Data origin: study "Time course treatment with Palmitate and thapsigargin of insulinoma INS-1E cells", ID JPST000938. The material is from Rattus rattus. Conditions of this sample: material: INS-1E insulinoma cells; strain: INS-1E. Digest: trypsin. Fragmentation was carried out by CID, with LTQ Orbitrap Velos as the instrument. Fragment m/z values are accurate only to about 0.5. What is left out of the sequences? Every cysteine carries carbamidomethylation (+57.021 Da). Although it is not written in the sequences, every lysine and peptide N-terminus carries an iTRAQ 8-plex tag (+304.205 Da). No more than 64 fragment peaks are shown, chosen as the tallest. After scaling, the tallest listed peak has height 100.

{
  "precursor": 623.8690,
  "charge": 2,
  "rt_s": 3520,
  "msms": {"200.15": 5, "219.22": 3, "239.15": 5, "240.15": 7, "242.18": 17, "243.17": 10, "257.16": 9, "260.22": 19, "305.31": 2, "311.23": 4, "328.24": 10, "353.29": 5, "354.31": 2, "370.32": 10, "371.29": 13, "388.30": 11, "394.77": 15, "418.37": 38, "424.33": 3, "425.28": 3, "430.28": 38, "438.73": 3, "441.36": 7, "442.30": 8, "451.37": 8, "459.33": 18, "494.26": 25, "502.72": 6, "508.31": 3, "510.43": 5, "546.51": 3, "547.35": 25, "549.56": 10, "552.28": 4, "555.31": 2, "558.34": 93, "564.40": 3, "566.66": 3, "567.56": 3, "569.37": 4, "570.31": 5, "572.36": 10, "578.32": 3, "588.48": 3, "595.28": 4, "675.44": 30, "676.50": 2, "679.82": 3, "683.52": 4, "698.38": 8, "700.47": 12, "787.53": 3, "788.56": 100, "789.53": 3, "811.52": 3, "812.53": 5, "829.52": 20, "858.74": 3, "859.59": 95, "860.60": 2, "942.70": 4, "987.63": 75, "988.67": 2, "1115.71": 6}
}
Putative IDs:
- IEQIAQQL (almost certain, 99%)
Formula: C48[13C]7H95N14[15N]O17
Monoisotopic mass: 1245.7236 Da
Intensity explained: 62%
Bonds covered: 7 of 7
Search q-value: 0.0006
Source protein: DNA 5'-3' helicase (Ercc2, A0A8I6AH26)
Position in protein: 789-796
Order not shown by the fragments: none
Ion assignments:
242.18: y2-H2O
260.22: y2
370.32: y3-H2O
371.29: y3-NH3
388.30: y3
418.37: b1
441.36: y4-H2O
442.30: y4-NH3
459.33: y4
547.35: b2
555.31: y5-NH3
572.36: y5
675.44: b3
676.50: b3 isotope
683.52: y6-NH3
700.47: y6
788.56: b4
789.53: b4 isotope
811.52: y7-H2O
812.53: y7-NH3
829.52: y7
859.59: b5
860.60: b5 isotope
987.63: b6
988.67: b6 isotope
1115.71: b7